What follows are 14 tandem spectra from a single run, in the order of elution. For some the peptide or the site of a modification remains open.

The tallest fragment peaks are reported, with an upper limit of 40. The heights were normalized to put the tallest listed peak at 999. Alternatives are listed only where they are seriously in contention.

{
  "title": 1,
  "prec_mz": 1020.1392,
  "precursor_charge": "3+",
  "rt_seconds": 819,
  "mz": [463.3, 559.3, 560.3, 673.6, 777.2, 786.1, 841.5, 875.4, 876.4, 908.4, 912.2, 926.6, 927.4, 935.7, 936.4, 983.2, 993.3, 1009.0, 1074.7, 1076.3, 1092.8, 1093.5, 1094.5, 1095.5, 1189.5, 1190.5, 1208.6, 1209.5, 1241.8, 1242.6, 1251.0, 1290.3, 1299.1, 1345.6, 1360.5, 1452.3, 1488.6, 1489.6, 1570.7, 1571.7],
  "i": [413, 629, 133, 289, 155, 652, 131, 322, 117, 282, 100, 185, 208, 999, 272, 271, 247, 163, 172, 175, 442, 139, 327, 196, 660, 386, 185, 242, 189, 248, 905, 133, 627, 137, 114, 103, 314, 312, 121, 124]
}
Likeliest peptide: (tmt)-TLN(deam)GGSDAQDGNQPQHNGESNEDSK(tmt) [0.90]
Formula: C116[13C]8H194N36[15N]2O52; Mass error: +1.4 ppm; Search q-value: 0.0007; Neutral mass: 3057.396 Da; Residues the ladder does not order: T1-N3, G4-D7, A8-Q9, G11-N12, P14-Q15, G18-E19, S20-D23, S24-K25
Ions assigned: 463.3 y2 | 559.3 b3 | 673.6 y10 2+ or b5 | 786.1 y12 2+ | 875.4 b7 | 876.4 b7 isotope | 908.4 y6 | 935.7 y15 2+ | 983.2 b17 2+ | 993.3 y16 2+ | 1074.7 b9 | 1076.3 b19 2+ | 1092.8 y18 2+ | 1094.5 y8 | 1095.5 y8 isotope | 1189.5 b10 | 1190.5 b10 isotope | 1208.6 y9 | 1251.0 y22 2+ | 1345.6 y10 | 1360.5 b12 | 1488.6 b13 | 1489.6 b13 isotope | 1570.7 y12 | 1571.7 y12 isotope

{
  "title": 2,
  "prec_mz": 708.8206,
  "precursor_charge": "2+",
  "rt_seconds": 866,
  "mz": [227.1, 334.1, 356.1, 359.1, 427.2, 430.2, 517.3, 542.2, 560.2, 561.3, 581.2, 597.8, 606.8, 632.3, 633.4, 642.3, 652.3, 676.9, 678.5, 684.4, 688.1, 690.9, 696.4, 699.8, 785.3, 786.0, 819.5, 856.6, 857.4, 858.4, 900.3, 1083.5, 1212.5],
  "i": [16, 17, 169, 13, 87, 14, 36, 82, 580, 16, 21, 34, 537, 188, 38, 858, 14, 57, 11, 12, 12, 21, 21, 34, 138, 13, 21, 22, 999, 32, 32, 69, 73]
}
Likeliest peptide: (tmt)-EASDPQPEEAD [0.99]
Formula: C55[13C]4H90N13[15N]O26; Mass error: +0.8 ppm; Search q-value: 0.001; Neutral mass: 1415.627 Da; Residues the ladder does not order: E1-A2, P5-Q6, P7-E8, A10-D11
Ions assigned: 334.1 y3 | 430.2 b2 | 517.3 b3 | 542.2 y5-H2O | 560.2 y5 | 561.3 y5 isotope | 632.3 b4 | 633.4 b4 isotope | 699.8 precursor-H2O 2+ | 785.3 y7 | 857.4 b6 | 858.4 b6 isotope | 900.3 y8 | 1083.5 b8 | 1212.5 b9

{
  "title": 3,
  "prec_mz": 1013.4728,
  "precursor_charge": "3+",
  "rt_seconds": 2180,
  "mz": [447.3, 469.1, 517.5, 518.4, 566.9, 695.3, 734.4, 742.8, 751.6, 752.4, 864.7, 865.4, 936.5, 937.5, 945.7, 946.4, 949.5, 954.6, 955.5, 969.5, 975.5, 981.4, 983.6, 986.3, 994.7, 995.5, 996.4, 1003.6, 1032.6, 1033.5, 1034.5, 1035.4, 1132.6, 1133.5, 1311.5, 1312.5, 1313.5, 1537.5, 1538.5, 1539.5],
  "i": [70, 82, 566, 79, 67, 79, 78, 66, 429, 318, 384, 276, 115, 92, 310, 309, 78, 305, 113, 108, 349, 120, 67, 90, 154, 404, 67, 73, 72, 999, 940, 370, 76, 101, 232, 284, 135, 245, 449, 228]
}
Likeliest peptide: none found
Neutral mass: 3037.397 Da

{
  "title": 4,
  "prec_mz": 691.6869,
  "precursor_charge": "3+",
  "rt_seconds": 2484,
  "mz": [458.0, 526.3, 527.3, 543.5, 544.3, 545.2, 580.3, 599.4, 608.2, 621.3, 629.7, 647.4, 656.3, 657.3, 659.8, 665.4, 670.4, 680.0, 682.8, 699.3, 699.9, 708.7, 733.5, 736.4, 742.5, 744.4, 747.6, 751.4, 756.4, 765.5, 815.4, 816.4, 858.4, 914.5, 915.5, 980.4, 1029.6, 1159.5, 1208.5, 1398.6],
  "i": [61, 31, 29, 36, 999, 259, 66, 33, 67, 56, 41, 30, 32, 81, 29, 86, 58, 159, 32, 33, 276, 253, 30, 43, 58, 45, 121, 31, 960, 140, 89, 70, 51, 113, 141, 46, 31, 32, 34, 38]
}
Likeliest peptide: (tmt)-ATENGLVN(deam)GENSIPNGTR [0.85]
Formula: C82[13C]4H142N25[15N]O33; Mass error: +2.5 ppm; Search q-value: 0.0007; Neutral mass: 2072.039 Da; Residues the ladder does not order: A1-L6, G9-E10, P14-R18
Ions assigned: 526.3 y5-H2O | 544.3 y5 | 545.2 y5 isotope | 580.3 y11 2+ | 599.4 b10-H2O 2+ | 608.2 b10 2+ | 656.3 b11-H2O 2+ | 657.3 y6 | 665.4 b11 2+ | 699.9 b12-H2O 2+ | 708.7 b12 2+ | 744.4 y7 | 756.4 b13-H2O 2+ | 765.5 b13 2+ | 815.4 b6 | 858.4 y8 | 914.5 b7 | 1029.6 b8 | 1159.5 y11 | 1398.6 b12-H2O

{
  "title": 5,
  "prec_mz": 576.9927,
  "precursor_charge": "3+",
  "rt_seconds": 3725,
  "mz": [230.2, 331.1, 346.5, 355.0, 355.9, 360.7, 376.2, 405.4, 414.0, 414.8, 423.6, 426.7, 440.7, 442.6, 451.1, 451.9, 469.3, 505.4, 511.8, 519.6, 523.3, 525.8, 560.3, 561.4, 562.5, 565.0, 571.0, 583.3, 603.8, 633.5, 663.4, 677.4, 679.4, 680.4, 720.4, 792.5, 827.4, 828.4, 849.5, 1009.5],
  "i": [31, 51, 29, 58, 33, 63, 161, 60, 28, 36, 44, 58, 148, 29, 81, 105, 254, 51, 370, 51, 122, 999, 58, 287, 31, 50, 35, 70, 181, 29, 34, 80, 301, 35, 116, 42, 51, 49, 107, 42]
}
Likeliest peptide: (tmt)-NPAAHC(cam)GLVGFK(tmt) [0.99]
Formula: C72[13C]8H127N19[15N]2O19S; Mass error: +0.9 ppm; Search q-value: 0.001; Neutral mass: 1727.956 Da; Residues the ladder does not order: N1-A4, V9-G10
Ions assigned: 360.7 b5 2+ | 376.2 y1 | 440.7 b6 2+ | 469.3 b7 2+ | 523.3 y2 | 525.8 b8 2+ | 583.3 b4 | 603.8 b10 2+ | 677.4 b11 2+ | 679.4 y4 | 680.4 y4 isotope | 720.4 b5 | 792.5 y5 | 849.5 y6 | 1009.5 y7

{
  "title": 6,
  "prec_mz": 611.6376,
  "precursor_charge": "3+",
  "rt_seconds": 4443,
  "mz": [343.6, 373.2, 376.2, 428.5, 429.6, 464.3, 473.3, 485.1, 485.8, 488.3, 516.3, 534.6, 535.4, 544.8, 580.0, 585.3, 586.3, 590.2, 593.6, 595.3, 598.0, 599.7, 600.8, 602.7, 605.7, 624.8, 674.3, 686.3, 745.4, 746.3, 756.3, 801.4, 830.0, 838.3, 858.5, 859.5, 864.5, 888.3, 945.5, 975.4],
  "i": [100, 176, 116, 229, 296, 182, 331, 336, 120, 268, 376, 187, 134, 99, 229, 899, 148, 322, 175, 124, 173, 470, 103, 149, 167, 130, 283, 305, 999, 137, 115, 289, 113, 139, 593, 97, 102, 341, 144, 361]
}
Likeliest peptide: (tmt)-SLEDALSSDTS(-h2o)GHFR [0.75]; alternatively (tmt)-SLEDALSSDT(-h2o)SGHFR [0.15]
Neutral mass: 1831.891 Da
Ions assigned (top candidate): 343.6 y6 2+ | 464.3 b7-H2O 2+ | 473.3 b7 2+ | 488.3 y9 2+ | 516.3 y4 | 544.8 y10 2+ | 585.3 y5 | 586.3 y5 isotope | 605.7 precursor-H2O 3+ | 624.8 b10 2+ | 674.3 b4 | 686.3 y6 | 745.4 b5 | 746.3 b5 isotope | 756.3 b13 2+ | 801.4 y7 | 830.0 b14 2+ | 858.5 b6 | 859.5 b6 isotope | 888.3 y8 | 945.5 b7 | 975.4 y9

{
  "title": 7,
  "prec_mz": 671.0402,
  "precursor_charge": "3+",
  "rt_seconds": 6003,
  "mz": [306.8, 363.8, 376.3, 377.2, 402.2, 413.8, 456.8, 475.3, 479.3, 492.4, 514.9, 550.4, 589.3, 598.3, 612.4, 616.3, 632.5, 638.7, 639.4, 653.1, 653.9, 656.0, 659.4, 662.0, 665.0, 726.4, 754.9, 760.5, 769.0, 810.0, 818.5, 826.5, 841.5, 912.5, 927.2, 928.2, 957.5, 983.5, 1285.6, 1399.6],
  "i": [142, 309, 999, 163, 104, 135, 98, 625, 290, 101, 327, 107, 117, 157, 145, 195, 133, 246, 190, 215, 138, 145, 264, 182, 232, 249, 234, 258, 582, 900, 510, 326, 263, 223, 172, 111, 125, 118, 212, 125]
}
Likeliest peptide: (tmt)-GDITPLMAAAN(deam)GGHVK(tmt) [0.99]
Formula: C82[13C]8H149N21[15N]2O26S; Mass error: +0.7 ppm; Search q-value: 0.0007; Neutral mass: 2010.099 Da; Residues the ladder does not order: G1-D2, I3-T4, P5-L6
Ions assigned: 306.8 y3 2+ | 363.8 y5 2+ | 376.3 y1 | 377.2 y1 isotope | 402.2 b2 | 413.8 b6 2+ | 456.8 y7 2+ | 475.3 y2 | 479.3 b7 2+ | 492.4 y8 2+ | 514.9 b8 2+ | 550.4 b9 2+ | 598.3 b4-H2O | 612.4 y3 | 616.3 b4 | 665.0 precursor-H2O 3+ | 726.4 y5 | 769.0 b14 2+ | 818.5 b15 2+ | 826.5 b6 | 841.5 y6 | 912.5 y7 | 957.5 b7 | 983.5 y8 | 1285.6 b11 | 1399.6 b13

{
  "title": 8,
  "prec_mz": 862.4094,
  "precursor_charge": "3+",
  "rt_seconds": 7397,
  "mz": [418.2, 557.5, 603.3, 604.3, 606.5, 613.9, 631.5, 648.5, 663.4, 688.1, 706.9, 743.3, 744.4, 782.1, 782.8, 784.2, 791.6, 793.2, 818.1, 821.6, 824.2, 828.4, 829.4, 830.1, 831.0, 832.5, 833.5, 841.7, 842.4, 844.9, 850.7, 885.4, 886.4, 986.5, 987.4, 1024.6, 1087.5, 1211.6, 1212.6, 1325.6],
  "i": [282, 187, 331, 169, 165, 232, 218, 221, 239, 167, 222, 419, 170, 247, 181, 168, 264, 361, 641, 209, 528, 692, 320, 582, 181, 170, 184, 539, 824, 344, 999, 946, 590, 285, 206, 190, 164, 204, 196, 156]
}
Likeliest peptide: (tmt)-MVLAVS(ph)DGELSSTTGPQGQGEGR [0.75]
Neutral mass: 2584.206 Da
Ions assigned: 418.2 y4 | 603.3 y6 | 604.3 y6 isotope | 613.9 b10-H3PO4 2+ | 631.5 y13 2+ | 688.1 y14 2+ | 743.3 b5 or y15-H2O 2+ | 791.6 b13-H2O 2+ | 828.4 y8 | 829.4 y8 isotope | 830.1 precursor-H3PO4 3+ | 850.7 b14 2+ | 885.4 y9 | 886.4 y9 isotope | 986.5 y10 | 987.4 y10 isotope | 1087.5 y11 | 1211.6 b9 | 1212.6 b9 isotope

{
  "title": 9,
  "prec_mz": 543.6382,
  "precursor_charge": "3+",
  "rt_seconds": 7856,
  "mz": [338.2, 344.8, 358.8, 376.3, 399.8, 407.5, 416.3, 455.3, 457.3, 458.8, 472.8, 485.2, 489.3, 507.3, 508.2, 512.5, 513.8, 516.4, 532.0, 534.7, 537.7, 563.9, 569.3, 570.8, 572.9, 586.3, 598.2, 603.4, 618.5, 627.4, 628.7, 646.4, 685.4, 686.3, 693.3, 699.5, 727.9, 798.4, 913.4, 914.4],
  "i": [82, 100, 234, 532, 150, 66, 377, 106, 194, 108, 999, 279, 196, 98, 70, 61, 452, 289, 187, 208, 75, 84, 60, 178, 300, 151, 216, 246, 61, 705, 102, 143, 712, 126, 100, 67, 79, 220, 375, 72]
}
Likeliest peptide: K(tmt)PGGFDISLFYR [0.60]; alternatively (tmt)-KPGGFDISLFYR [0.40]
Neutral mass: 1627.893 Da
Ions assigned (top candidate): 338.2 y2 | 358.8 b5 2+ | 399.8 y6 2+ | 416.3 b6 2+ | 455.3 b2 | 457.3 y7 2+ | 472.8 b7 2+ | 485.2 y3 | 507.3 b8-H2O 2+ | 516.4 b8 2+ | 537.7 precursor-H2O 3+ | 563.9 b9-H2O 2+ | 569.3 b4 | 572.9 b9 2+ | 598.2 y4 | 627.4 y11-H2O 2+ | 646.4 b10 2+ | 685.4 y5 | 686.3 y5 isotope | 699.5 b5-NH3 | 727.9 b11 2+ | 798.4 y6 | 913.4 y7 | 914.4 y7 isotope

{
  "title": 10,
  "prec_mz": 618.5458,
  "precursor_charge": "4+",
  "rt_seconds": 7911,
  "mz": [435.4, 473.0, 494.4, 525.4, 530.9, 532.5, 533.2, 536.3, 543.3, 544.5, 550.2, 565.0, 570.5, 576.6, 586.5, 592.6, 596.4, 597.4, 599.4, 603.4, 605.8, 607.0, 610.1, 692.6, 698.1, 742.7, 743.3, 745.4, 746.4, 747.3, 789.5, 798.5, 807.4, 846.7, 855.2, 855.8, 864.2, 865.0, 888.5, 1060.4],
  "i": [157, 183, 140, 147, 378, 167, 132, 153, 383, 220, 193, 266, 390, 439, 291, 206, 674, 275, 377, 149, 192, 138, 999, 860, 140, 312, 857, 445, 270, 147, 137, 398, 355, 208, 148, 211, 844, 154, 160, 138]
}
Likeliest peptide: (tmt)-VLTAMNQTWHPEHFFC(cam)SH [0.99]
Formula: C109[13C]4H160N29[15N]O29S2; Mass error: +1.1 ppm; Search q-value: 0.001; Neutral mass: 2470.154 Da; Residues the ladder does not order: V1-T3, A4-M5, N6-Q7, P11-H13, F15-H18
Ions assigned: 525.4 b3-H2O | 530.9 y8 2+ | 543.3 b3 | 550.2 y4 | 576.6 y13 3+ | 592.6 b13 3+ | 596.4 b4-H2O | 597.4 b4-H2O isotope | 599.4 y9 2+ | 692.6 y10 2+ | 742.7 y11 2+ | 745.4 b5 | 746.4 b5 isotope | 864.2 y13 2+ | 1060.4 y8

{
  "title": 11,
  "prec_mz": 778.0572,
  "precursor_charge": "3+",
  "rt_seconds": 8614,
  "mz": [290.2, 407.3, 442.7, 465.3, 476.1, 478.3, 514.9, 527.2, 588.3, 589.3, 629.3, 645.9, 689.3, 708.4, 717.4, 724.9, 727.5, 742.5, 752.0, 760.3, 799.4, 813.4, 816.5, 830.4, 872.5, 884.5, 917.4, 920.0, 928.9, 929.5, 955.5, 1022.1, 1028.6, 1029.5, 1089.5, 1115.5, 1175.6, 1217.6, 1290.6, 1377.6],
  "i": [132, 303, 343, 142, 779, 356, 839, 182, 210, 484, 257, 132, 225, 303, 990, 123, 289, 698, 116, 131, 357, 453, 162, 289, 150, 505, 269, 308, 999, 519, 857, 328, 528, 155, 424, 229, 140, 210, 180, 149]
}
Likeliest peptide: (tmt)-DGNLIAAAC(cam)QN(deam)GSIQIWDR [0.95]
Formula: C96[13C]4H159N28[15N]O33S; Mass error: +0.7 ppm; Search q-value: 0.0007; Neutral mass: 2331.150 Da; Residues the ladder does not order: D1-L4, N11-G12, D18-R19
Ions assigned: 290.2 y2 | 407.3 b6 2+ | 442.7 b7 2+ | 476.1 y3 | 589.3 y4 | 629.3 b4 | 689.3 y11 2+ | 708.4 b12 2+ | 717.4 y5 | 724.9 y12 2+ | 742.5 b5 | 752.0 b13 2+ | 760.3 y13 2+ | 799.4 b14-H2O 2+ | 813.4 b6 | 830.4 y6 | 872.5 b15 2+ | 884.5 b7 | 917.4 y7 | 920.0 b16-H2O 2+ | 928.9 b16 2+ | 955.5 b8 | 1022.1 b17 2+ | 1089.5 y9 | 1115.5 b9 | 1217.6 y10 | 1377.6 y11

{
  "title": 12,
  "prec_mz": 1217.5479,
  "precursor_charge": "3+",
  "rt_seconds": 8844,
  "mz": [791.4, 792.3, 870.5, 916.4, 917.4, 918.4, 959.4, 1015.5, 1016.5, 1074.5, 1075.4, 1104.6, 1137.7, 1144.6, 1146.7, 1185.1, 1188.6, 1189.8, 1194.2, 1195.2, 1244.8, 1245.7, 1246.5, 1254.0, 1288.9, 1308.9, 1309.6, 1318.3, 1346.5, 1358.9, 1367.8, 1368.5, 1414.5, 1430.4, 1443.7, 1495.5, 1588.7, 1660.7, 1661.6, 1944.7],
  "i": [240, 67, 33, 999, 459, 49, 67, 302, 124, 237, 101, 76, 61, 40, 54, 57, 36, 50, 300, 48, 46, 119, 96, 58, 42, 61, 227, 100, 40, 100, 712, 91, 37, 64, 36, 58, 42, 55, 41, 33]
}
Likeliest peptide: (tmt)-ESESEPADPGDVEEEEMDSITEVPANC(cam)SVLR via the M+1 peak [0.90]
Formula: C146[13C]4H238N37[15N]O63S2; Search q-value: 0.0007; Neutral mass: 3649.622 Da (M+1 peak); Residues the ladder does not order: E1-E5, P6-A7, P9-V12, E13-S19, P24-C27, S28-R31
Ions assigned: 791.4 b5 | 792.3 b5 isotope | 870.5 b6-H2O | 916.4 y8 | 917.4 y8 isotope | 959.4 b7 | 1015.5 y9 | 1016.5 y9 isotope | 1074.5 b8 | 1075.4 b8 isotope | 1104.6 y19 2+ | 1144.6 y10 | 1146.7 b19 2+ | 1194.2 b20-H2O 2+ | 1245.7 y11 | 1246.5 y11 isotope | 1318.3 b22 2+ | 1358.9 y12 or b23-H2O 2+ | 1367.8 b23 2+ | 1430.4 y26 2+ | 1588.7 b27 2+

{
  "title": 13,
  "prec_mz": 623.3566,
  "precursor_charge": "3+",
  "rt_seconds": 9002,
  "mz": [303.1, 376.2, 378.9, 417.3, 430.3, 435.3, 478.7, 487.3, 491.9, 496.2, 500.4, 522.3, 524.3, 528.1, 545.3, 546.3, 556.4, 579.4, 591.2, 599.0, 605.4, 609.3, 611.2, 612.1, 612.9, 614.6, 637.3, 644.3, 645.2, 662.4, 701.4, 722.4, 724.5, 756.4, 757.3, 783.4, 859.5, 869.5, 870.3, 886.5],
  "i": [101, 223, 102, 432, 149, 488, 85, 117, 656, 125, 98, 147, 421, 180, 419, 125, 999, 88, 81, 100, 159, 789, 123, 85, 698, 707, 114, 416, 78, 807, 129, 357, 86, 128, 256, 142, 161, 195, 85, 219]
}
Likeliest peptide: (tmt)-QAAQQLLEIVQNQR [0.99]
Formula: C77[13C]4H139N24[15N]O25; Mass error: +0.1 ppm; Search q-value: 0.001; Neutral mass: 1867.048 Da; Residues the ladder does not order: Q1-Q5, Q13-R14
Ions assigned: 303.1 y2 | 417.3 y3 | 491.9 b7 2+ | 500.4 y8 2+ or b3 | 545.3 y4 | 546.3 y4 isotope | 556.4 b8 2+ | 612.9 b9 2+ | 644.3 y5 | 645.2 y5 isotope | 662.4 b10 2+ | 756.4 b5 | 757.3 y6 | 783.4 b12 2+ | 869.5 b6 | 870.3 b6 isotope | 886.5 y7

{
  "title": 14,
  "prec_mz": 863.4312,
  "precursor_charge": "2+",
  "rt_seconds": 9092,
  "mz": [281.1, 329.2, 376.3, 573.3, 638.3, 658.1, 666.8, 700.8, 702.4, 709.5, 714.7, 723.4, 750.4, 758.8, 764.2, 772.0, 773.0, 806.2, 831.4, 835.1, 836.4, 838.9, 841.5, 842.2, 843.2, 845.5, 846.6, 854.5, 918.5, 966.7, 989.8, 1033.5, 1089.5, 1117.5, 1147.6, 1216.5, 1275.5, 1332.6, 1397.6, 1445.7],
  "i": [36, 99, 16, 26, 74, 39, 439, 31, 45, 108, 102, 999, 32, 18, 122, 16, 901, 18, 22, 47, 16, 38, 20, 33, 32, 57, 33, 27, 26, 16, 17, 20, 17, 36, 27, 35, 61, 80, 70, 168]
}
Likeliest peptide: (tmt)-VPFESEDNQGIVY [0.90]
Formula: C75[13C]4H117N16[15N]O26; Mass error: +1.1 ppm; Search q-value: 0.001; Neutral mass: 1724.848 Da; Residues the ladder does not order: P2-F3, S5-E6, V12-Y13
Ions assigned: 281.1 y2 | 329.2 b1 | 376.3 y3-H2O | 573.3 b3 | 702.4 b4 | 854.5 precursor-H2O 2+ | 918.5 b6 | 1033.5 b7 | 1147.6 b8 | 1275.5 b9 | 1332.6 b10 | 1397.6 y12 | 1445.7 b11

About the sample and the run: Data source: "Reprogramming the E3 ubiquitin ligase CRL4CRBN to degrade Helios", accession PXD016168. The sample analysed here came from Homo sapiens. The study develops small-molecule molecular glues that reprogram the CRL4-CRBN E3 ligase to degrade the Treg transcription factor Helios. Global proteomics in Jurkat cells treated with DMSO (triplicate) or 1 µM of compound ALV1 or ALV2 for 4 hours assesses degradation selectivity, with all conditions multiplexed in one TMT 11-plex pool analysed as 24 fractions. Recorded for this sample: run type: fraction series; strain: Jurkat; material: cells; health: T-cell acute lymphoblastic leukemia cell line; time: 4 hours; tmt channels: vehicle (DMSO) x3, ALV1 1 µM, ALV2 1 µM; fraction: 1. The digestion used trypsin. Spectra were acquired by CID fragmentation; the instrument was Orbitrap Fusion Lumos. MS2 resolution: low (0.5 m/z tolerance).